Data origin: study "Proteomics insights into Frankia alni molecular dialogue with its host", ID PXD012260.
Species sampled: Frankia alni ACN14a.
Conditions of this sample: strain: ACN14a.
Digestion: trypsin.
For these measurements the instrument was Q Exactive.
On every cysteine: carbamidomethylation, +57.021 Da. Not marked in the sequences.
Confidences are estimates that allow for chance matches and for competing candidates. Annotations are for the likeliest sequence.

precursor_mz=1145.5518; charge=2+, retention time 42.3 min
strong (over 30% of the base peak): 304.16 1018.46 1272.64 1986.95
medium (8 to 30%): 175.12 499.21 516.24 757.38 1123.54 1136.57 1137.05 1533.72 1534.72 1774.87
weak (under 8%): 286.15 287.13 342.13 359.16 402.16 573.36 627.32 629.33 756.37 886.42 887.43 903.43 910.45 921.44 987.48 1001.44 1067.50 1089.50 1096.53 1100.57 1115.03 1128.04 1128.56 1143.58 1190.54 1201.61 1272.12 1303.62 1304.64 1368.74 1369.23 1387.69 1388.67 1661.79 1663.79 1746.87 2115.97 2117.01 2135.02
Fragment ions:
y1 +R	175.12
y2 +E	304.16
y4 +PD	516.24
y5 +L	629.33
y6 +Q	757.38
y7 +E	886.42
y8 +T	987.48
y9 +I	1100.57
y10 +T	1201.61
y11 +A	1272.64
y12 +D	1387.69
y13 +F	1534.72
y14 +E	1663.79
y15^2+ +R	910.45
y18^2+ +GQE	1067.50
b6	627.32
b7 +E	756.37
b8 +F	903.43
b9 +D	1018.46
b10 +A	1089.50
b11 +T	1190.54
b12 +I	1303.62
b14 +TE	1533.72
b15 +Q	1661.79
b16 +L	1774.87
b18 +PD	1986.95
b19 +E	2115.97
y2-18	286.15
y2-17	287.13
y3-17	402.16
y4-17	499.21
y18-17	2117.01
b9-17	1001.44
a16	1746.87
precursor-18^2+	1136.57
precursor-17^2+	1137.05
internal PDE	342.13
internal TEQ	359.16
Top candidate: VGGQEREFDATITEQLPDER, near certain
PTMs: none
Elemental formula: C96H152N28O37
Theoretical neutral mass: 2289.0873 Da
Bonds covered: 15 of 19
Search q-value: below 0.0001
From protein: Coenzyme Q-binding protein COQ10 START domain-containing protein (FRAAL6787, Q0RAY0)
Position in protein: 52-71